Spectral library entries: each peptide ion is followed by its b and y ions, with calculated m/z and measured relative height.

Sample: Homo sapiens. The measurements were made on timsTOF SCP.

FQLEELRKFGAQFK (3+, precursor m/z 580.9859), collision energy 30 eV
[
- 1044.584|0.217 <b8>
- 797.441|0.049 <y13^2+>
- 733.412|1.000 <y12^2+>
- 724.388|0.424 <b12^2+>
- 697.367|0.310 <y6>
- 676.870|0.386 <y11^2+>
- 612.348|0.261 <y10^2+>
- 596.330|0.473 <b9^2+>
- 550.298|0.326 <y5>
- 547.827|0.413 <y9^2+>
- 493.277|0.245 <y4>
- 491.285|0.283 <y8^2+>
- 422.240|0.060 <y3>
- 413.235|0.239 <y7^2+>
- 389.218|0.364 <b3>
- 294.181|0.136 <y2>
- 276.134|0.592 <b2>
]

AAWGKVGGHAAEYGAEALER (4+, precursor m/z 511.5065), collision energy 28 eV
[
- 864.448|0.204 <b9>
- 813.887|0.256 <b17^2+>
- 778.368|0.161 <b16^2+>
- 727.389|0.190 <b8>
- 715.837|0.175 <y14^2+>
- 713.847|0.365 <b15^2+>
- 688.362|0.559 <y6>
- 678.328|0.275 <b14^2+>
- 649.817|0.275 <b13^2+>
- 617.325|0.450 <y5>
- 613.346|0.294 <b6>
- 568.286|0.507 <b12^2+>
- 519.249|0.351 <y9^2+>
- 503.764|0.412 <b11^2+>
- 488.283|1.000 <y4>
- 468.246|0.479 <b10^2+>
- 432.727|0.412 <b9^2+>
- 417.246|0.256 <y3>
- 386.182|0.228 <b4>
- 364.198|0.545 <b8^2+>
- 344.685|0.417 <y6^2+>
- 329.161|0.289 <b3>
- 304.162|0.521 <y2>
]

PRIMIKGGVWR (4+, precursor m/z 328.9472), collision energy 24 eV
[
- 815.489|0.551 <y7>
- 611.370|1.000 <b5>
- 574.310|0.898 <y5>
- 517.288|0.536 <y4>
- 498.286|0.609 <b4>
- 460.267|0.638 <y3>
- 398.747|0.826 <b7^2+>
- 367.245|0.739 <b3>
- 361.198|0.812 <y2>
- 254.161|0.725 <b2>
]

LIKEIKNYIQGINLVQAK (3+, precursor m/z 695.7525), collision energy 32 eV
[
- 1083.652|0.594 <y10>
- 1002.598|0.330 <b8>
- 970.568|0.085 <y9>
- 930.041|0.462 <y16^2+>
- 865.994|0.642 <y15^2+>
- 842.509|1.000 <y8>
- 839.535|0.358 <b7>
- 820.990|0.462 <b14^2+>
- 801.472|0.528 <y14^2+>
- 785.488|0.208 <y7>
- 707.427|0.821 <b12^2+>
- 672.404|0.490 <y6>
- 650.885|0.688 <b11^2+>
- 622.374|0.481 <b10^2+>
- 597.397|0.396 <b5>
- 558.361|0.953 <y5>
- 558.345|0.340 <b9^2+>
- 542.330|0.698 <y10^2+>
- 501.803|0.557 <b8^2+>
- 485.788|0.623 <y9^2+>
- 484.313|0.434 <b4>
- 445.277|0.585 <y4>
- 355.270|0.924 <b3>
- 346.208|0.547 <y3>
- 218.150|0.453 <y2>
]

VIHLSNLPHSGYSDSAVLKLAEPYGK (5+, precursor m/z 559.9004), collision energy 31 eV
[
- 1018.593|0.198 <y9>
- 905.509|0.561 <y8>
- 839.913|0.450 <b16^2+>
- 804.394|0.857 <b15^2+>
- 777.462|0.901 <b7>
- 777.414|0.967 <y7>
- 760.878|0.780 <b14^2+>
- 739.398|0.725 <y14^2+>
- 664.378|0.121 <b6>
- 664.330|0.791 <y6>
- 638.369|0.835 <y12^2+>
- 594.853|0.659 <y11^2+>
- 593.293|0.648 <y5>
- 578.317|0.780 <b11^2+>
- 550.335|0.637 <b5>
- 549.806|0.648 <b10^2+>
- 509.800|0.593 <y9^2+>
- 506.290|0.461 <b9^2+>
- 464.250|1.000 <y4>
- 463.303|0.406 <b4>
- 453.258|0.967 <y8^2+>
- 389.235|0.758 <b7^2+>
- 367.198|0.758 <y3>
- 350.219|0.439 <b3>
]

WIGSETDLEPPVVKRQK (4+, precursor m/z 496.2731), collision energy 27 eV
[
- 951.610|0.259 <y8>
- 902.425|0.245 <b8>
- 854.557|0.336 <y7>
- 789.341|0.280 <b7>
- 757.504|0.399 <y6>
- 674.314|0.238 <b6>
- 658.436|0.476 <y5>
- 654.885|0.371 <y11^2+>
- 573.267|0.560 <b5>
- 559.367|0.063 <y4>
- 540.830|0.427 <y9^2+>
- 476.309|1.000 <y8^2+>
- 431.272|0.343 <y3>
- 427.782|0.581 <y7^2+>
- 357.192|0.531 <b3>
- 300.171|0.413 <b2>
]

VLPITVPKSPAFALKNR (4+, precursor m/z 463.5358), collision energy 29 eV
[
- 819.484|0.391 <y7>
- 748.446|0.233 <y6>
- 614.862|0.361 <y11^2+>
- 601.378|0.293 <y5>
- 502.288|1.000 <y9^2+>
- 417.257|0.571 <y3>
]

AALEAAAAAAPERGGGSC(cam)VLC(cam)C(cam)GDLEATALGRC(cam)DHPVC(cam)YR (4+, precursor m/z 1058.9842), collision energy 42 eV
[
- 908.484|0.517 <b11>
- 831.393|0.165 <y6>
- 811.431|0.549 <b10>
- 740.394|0.363 <b9>
- 726.365|0.725 <b17^2+>
- 694.334|0.110 <y5>
- 669.357|1.000 <b8>
- 598.320|0.791 <b7>
- 597.281|0.406 <y4>
- 527.282|0.505 <b6>
- 456.245|0.791 <b5>
- 385.208|0.472 <b4>
]

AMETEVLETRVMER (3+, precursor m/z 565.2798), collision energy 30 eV
[
- 903.413|0.363 <b8>
- 746.377|1.000 <y12^2+>
- 690.372|0.257 <y5>
- 681.856|0.883 <y11^2+>
- 661.286|0.216 <b6>
- 631.332|0.450 <y10^2+>
- 630.319|0.351 <b11^2+>
- 580.784|0.672 <b10^2+>
- 566.811|0.790 <y9^2+>
- 534.270|0.392 <y4>
- 517.277|0.468 <y8^2+>
- 460.735|0.392 <y7^2+>
- 435.202|0.281 <y3>
- 433.175|0.310 <b4>
- 396.213|0.479 <y6^2+>
- 345.689|0.479 <y5^2+>
- 332.127|0.275 <b3>
- 203.085|0.351 <b2>
]

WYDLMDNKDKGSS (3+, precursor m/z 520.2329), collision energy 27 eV
[
- 1181.493|0.222 <b9>
- 981.431|0.278 <y9>
- 850.390|0.500 <y8>
- 735.363|0.489 <y7>
- 686.806|0.811 <y12^2+>
- 621.320|0.378 <y6>
- 605.274|1.000 <y11^2+>
- 547.761|0.833 <y10^2+>
- 493.225|0.222 <y5>
- 491.219|0.411 <y9^2+>
- 465.177|0.467 <b3>
- 368.185|0.311 <y7^2+>
]

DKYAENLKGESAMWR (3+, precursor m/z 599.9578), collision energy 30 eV
[
- 964.467|0.092 <y8>
- 962.494|0.431 <b8>
- 836.372|0.816 <y7>
- 834.399|0.293 <b7>
- 779.350|0.248 <y6>
- 721.315|0.532 <b6>
- 696.340|1.000 <y12^2+>
- 660.822|0.560 <y11^2+>
- 650.308|0.229 <y5>
- 596.301|0.798 <y10^2+>
- 563.276|0.651 <y4>
- 492.239|0.404 <y3>
- 482.737|0.293 <y8^2+>
- 478.230|0.716 <b4>
- 361.198|0.239 <y2>
- 244.129|0.771 <b2>
]

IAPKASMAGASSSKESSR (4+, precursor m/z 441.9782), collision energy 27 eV
[
- 1066.512|0.164 <y11>
- 995.475|0.229 <y10>
- 867.417|0.361 <y8>
- 780.385|0.598 <y7>
- 742.362|0.647 <y15^2+>
- 693.353|0.410 <y6>
- 606.321|0.336 <y5>
- 533.760|1.000 <y11^2+>
- 498.241|0.336 <y10^2+>
- 478.226|0.549 <y4>
- 469.731|0.705 <y9^2+>
- 434.212|0.484 <y8^2+>
- 390.696|0.574 <y7^2+>
- 349.183|0.082 <y3>
]